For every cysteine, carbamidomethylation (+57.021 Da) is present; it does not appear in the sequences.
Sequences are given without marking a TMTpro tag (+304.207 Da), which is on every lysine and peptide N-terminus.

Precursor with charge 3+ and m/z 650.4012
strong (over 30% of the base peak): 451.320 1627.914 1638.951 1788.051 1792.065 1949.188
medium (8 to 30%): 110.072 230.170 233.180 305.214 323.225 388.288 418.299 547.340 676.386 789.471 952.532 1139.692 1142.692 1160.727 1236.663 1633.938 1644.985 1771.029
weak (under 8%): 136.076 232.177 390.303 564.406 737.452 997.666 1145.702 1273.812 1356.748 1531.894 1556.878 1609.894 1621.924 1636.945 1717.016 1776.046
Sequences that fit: {"LEELYNKK": "99%"}
PTMs: only the fixed ones | Elemental formula: C71[13C]21H152N14[15N]6O24 | Theoretical neutral mass: 1948.1815 Da | Precursor mass error: +0.1 ppm | Explained intensity: 35% | Bonds covered: 6 of 7 | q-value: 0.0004 | Protein match: 26S proteasome non-ATPase regulatory subunit 13 (PSMD13, A0A9F2N8A4) | Protein's organism: Python bivittatus | Measured neutral mass: 1948.182 Da | Order taken from the database: N6-K7
Fragment ions: 451.32 [y1 +K], 997.67 [y3 +NK], 1160.73 [y4 +Y], 1273.81 [y5 +L], 1531.89 [y7 +EE], 418.30 [b1 +L], 547.34 [b2 +E], 676.39 [b3 +E], 789.47 [b4 +L], 952.53 [b5 +Y], 390.30 [a1], 1949.19 [prec], 136.08 [immonium Y], 305.21 [intact tag]

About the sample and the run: Organism: Python bivittatus. Experimental condition: material: heart ventricle tissue; mixed: pooled feeding timepoints (TMT multiplex). Enzyme used for proteolysis: trypsin. Measured on Q Exactive HF-X. Peaks come from MaxQuant's processed lists, in which most multiply charged fragments are given as 1+.